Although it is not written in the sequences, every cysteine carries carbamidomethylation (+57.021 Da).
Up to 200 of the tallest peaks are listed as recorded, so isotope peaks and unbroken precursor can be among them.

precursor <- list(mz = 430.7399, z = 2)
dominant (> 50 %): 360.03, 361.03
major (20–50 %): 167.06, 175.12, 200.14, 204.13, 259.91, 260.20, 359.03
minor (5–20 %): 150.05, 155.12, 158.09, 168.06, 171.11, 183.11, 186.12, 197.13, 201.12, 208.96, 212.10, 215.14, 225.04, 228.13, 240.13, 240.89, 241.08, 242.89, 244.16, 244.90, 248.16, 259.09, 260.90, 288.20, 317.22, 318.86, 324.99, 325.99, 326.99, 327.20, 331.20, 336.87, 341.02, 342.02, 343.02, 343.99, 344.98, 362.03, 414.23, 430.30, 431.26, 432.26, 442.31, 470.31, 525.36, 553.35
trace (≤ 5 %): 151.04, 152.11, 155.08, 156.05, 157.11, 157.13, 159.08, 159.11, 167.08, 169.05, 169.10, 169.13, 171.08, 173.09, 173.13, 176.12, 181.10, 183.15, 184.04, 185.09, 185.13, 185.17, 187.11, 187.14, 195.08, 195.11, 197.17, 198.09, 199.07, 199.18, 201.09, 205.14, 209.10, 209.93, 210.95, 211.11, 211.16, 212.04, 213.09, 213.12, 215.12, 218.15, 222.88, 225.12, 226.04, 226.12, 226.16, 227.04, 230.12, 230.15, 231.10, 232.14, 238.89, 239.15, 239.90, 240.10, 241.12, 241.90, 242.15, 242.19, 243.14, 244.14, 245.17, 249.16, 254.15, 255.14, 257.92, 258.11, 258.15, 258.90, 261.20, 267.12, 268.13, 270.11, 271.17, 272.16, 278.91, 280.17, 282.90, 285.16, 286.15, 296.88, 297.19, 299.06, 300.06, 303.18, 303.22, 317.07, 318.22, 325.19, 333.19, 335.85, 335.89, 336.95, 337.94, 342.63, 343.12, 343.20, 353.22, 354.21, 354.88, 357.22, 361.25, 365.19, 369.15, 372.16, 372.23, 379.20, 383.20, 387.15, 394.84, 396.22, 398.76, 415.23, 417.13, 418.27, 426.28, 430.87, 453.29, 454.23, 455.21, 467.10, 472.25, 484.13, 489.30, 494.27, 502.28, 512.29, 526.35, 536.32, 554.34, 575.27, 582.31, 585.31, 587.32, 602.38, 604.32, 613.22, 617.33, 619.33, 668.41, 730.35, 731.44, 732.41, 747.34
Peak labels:
231.10: a2
241.08: b2-H2O
242.19: y2-H2O
259.09: b2
260.20: y2
261.20: y2 iso1
361.25: y3
489.30: y4
602.38: y5
731.44: y6
Assignment: EEIQTLK
Posterior probability: 0.90
Close rivals: none
PTMs: none | Elemental formula: C37H65N9O14 | Calculated mass: 859.4651 Da | Error: +0.2 ppm | Explained intensity: 5% | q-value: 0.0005 | Organism: Homo sapiens | Precursor neutral mass: 859.465 Da | Residues whose order the peaks leave open: L6-K7

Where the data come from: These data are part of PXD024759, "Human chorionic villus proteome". Source species: Homo sapiens. Sample details: material: chorionic villus. The proteins underwent trypsin digestion. Analysis was carried out on Q Exactive.